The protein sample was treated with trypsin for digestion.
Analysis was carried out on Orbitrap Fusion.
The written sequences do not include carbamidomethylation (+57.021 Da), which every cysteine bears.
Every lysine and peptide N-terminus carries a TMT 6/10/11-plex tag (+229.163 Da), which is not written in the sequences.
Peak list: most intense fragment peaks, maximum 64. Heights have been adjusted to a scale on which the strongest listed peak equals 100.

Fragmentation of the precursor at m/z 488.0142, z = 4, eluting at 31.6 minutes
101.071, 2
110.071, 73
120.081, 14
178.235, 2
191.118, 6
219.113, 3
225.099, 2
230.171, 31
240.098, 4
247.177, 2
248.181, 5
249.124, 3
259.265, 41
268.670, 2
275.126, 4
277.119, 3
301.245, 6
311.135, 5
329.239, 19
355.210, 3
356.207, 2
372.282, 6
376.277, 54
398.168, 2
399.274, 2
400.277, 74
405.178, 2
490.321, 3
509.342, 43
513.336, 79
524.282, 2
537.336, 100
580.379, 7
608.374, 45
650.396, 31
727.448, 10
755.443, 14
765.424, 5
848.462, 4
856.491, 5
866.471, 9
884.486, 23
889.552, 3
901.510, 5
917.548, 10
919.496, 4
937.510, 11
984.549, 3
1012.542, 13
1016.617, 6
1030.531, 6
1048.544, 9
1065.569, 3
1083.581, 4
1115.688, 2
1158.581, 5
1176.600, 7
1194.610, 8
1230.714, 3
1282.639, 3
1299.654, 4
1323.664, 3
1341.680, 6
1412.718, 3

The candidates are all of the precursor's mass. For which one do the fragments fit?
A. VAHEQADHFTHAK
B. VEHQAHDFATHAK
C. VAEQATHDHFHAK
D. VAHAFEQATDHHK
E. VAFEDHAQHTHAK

D = VAHAFEQATDHHK.

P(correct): 0.99
Labelled peaks: y1 376.277 | y2 513.336 | y3 650.396 | y4 765.424 | y5 866.471 | y6 937.510 | y7 1065.569 | y8 1194.610 | y9 1341.680 | y10 1412.718 | b1 329.239 | b2 400.277 | b3 537.336 | b4 608.374 | b5 755.443 | b6 884.486 | b7 1012.542 | b8 1083.581 | b10 1299.654 | y5-H2O 848.462 | y6-H2O 919.496 | y7-NH3 1048.544 | y7-H2O²⁺ 524.282 | y8-H2O 1176.600 | y9-H2O 1323.664 | b10-NH3 1282.639 | a1 301.245 | a2 372.282 | a3 509.342 | a4 580.379 | a5 727.448 | a6 856.491 | a7 984.549 | internal AF-CO 191.118 | internal AF 219.113 | internal FE-CO 249.124 | internal HH 275.126 | internal FE 277.119 | internal FEQ 405.178 | Imm-Q 101.071 | Imm-H 110.071 | Imm-F 120.081 | tag ion 230.171